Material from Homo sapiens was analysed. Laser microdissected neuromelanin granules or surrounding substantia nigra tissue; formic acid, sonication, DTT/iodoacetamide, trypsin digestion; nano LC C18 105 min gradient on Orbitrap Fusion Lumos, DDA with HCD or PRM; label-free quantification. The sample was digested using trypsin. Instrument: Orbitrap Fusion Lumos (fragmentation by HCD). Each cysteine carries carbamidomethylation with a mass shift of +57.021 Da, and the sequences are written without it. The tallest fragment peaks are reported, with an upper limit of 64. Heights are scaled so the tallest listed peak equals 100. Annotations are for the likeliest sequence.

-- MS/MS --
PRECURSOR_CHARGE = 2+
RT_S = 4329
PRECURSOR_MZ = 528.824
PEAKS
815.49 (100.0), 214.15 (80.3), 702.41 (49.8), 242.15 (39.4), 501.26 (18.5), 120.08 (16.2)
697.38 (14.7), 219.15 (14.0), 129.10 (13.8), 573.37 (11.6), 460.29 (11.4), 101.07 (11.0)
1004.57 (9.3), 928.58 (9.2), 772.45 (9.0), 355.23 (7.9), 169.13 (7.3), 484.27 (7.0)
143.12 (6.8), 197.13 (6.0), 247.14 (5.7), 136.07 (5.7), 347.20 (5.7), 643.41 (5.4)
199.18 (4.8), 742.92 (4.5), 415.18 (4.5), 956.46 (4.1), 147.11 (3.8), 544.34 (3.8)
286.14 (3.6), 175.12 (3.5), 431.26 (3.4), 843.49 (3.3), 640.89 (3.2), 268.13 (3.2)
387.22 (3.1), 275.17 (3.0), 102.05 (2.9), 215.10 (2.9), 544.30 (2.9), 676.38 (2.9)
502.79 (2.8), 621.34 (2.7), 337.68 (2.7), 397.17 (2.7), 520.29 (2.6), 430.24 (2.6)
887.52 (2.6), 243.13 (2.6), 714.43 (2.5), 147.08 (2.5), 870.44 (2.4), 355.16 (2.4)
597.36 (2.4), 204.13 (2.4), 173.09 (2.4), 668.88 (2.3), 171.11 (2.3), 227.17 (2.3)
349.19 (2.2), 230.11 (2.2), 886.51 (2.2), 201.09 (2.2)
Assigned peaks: 101.07 [a(1)], 102.05 [immonium E], 129.10 [y(1)-H2O], 143.12 [internal GL-CO], 147.11 [y(1)], 171.11 [internal GL], 199.18 [internal IL-CO], 214.15 [a(2)], 227.17 [internal IL], 242.15 [b(2)], 243.13 [internal LE], 355.23 [b(3)], 702.41 [y(6)], 815.49 [y(7)], 928.58 [y(8)]
Likeliest peptide: QILQKGLEK (0.35); else QILEKAGGLK (0.20); else none of these (0.45)
The fragments do not clearly separate these candidates.
Measured neutral mass: 1055.633 Da